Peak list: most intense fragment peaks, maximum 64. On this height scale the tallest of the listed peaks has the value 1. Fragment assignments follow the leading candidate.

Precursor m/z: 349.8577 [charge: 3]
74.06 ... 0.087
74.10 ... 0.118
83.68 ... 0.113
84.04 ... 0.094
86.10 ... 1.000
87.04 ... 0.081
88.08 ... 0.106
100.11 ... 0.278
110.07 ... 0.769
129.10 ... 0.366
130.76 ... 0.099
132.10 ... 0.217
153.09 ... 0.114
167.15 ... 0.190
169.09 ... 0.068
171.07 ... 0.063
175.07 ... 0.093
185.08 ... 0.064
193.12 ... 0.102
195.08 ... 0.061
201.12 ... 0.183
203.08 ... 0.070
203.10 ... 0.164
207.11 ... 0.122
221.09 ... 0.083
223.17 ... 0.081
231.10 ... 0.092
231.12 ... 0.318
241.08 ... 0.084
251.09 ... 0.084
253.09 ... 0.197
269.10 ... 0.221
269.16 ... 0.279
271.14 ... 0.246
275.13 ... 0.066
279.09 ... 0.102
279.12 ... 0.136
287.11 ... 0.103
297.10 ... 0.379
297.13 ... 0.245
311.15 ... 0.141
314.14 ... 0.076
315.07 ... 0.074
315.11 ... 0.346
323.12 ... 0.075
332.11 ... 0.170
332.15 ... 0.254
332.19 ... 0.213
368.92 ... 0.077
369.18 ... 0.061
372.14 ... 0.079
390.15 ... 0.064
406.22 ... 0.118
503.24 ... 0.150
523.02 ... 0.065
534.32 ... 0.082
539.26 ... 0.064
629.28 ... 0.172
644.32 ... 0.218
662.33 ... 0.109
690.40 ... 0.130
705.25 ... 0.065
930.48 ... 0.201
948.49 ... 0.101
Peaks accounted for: y1 132.10, y2 269.16, y3 406.22, y4 534.32, y6 690.40, y8 948.49, y8-H2O 930.48, a2 201.12, immonium E-H2O 84.04, immonium L/I 86.10, immonium H 110.07
Match: VEEGVKHHL [99%]
Error: +0.4 ppm | Matched intensity: 30% | Bond coverage: 6 of 8 | Species: Homo sapiens | Order not shown by the fragments: G4-V5

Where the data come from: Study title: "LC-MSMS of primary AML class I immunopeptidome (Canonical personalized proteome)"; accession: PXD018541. Organism of origin: Homo sapiens. The study sought tumor-specific antigens for an anti-leukemia vaccine by deep profiling of MHC class I-presented peptides from primary acute myeloid leukemia samples of 19 patients. Immunopeptidomes were searched against personalized canonical proteomes derived from each patient's RNA sequencing. One patient sample was expanded as a xenograft tumor in immunodeficient mice. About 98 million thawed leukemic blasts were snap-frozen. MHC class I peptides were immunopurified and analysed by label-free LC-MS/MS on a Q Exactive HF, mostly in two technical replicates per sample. Measurement was carried out with no protease digestion. Acquisition was done on Q Exactive HF.